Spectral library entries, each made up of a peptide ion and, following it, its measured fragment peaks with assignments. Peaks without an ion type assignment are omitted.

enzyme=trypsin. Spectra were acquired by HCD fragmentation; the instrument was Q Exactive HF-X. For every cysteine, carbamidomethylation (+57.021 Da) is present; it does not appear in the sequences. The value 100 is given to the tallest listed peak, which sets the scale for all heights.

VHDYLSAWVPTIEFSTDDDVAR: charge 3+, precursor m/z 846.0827
159.094	63	W immonium
171.116	24	int. VA
181.100	32	int. PT-H2O
187.147	38	int. TI-CO
199.111	27	int. PT
201.126	18	int. LS
215.142	58	int. TI
286.144	39	int. DVA
345.230	19	y3
441.241	47	int. PTIE
460.260	17	y4
690.315	23	y6
733.354	64	y13^2+
768.378	28	b7-H2O
786.390	56	b7
791.358	37	y7
878.399	64	y8
972.471	74	b8
1025.467	72	y9
1071.541	100	b9
1154.512	51	y10
1267.603	18	y11
1465.705	69	y13
Assignment confidence: 99%

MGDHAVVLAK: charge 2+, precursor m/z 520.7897
104.055	28	M immonium
110.073	15	H immonium
129.104	100	y1-H2O
130.088	40	y1-NH3
147.115	76	y1
200.142	10	y2-H2O
201.126	18	y2-NH3
218.153	43	y2
331.239	14	y3
369.243	25	y7^2+
413.167	12	a4
426.758	11	y8^2+
430.308	9	y4
441.161	8	b4
455.267	23	y9^2+
511.779	8	prec-H2O^2+
512.199	20	b5
600.416	21	y6
611.269	27	b6
710.339	41	b7
823.429	22	b8
894.459	9	b9
909.522	9	y9
Assignment confidence: 99%

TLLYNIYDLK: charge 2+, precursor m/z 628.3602
129.104	4	y1-H2O
130.088	2	y1-NH3
136.078	8	Y immonium
147.115	6	y1
187.147	100	a2
199.183	4	int. LL-CO
200.142	3	int. NI-CO
201.126	3	int. DL-CO
215.142	55	b2
227.179	2	int. LL
228.138	3	int. NI
229.121	3	int. DL
249.163	8	int. LY-CO
260.201	11	y2
277.158	4	int. LY
278.117	5	int. YN
328.228	8	b3
375.229	7	y3
391.203	10	int. LYN
392.188	3	int. IYD
504.289	3	int. LLYN
506.231	4	int. NIYD
538.294	12	y4
651.380	8	y5
765.427	17	y6
928.490	29	y7
1041.576	32	y8
Assignment confidence: 99%

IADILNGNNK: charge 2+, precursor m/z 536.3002
129.104	60	y1-H2O
147.115	55	y1
157.136	83	a2
185.131	58	b2
261.160	20	y2
300.160	100	b3
432.225	32	y4
546.272	62	y5
659.356	74	y6
772.446	25	y7
887.474	82	y8
958.513	70	y9
Assignment confidence: 99%

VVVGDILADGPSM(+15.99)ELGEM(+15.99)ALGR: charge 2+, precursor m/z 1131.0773
171.152	38	a2
175.122	33	y1
199.147	83	b2
232.144	100	y2
272.128	46	int. VGD
371.196	33	int. VVGD
385.213	43	int. VGDI
416.268	32	y4
470.264	86	b5
555.362	42	a6
583.354	88	b6
696.444	40	b7
749.370	68	y7
1315.648	58	y13-CH4SO
1322.626	43	y12
1379.649	97	y13
1430.675	43	y14-CH4SO
1494.680	64	y14
1501.715	43	y15-CH4SO
1565.718	66	y15
1678.806	32	y16
Assignment confidence: 99%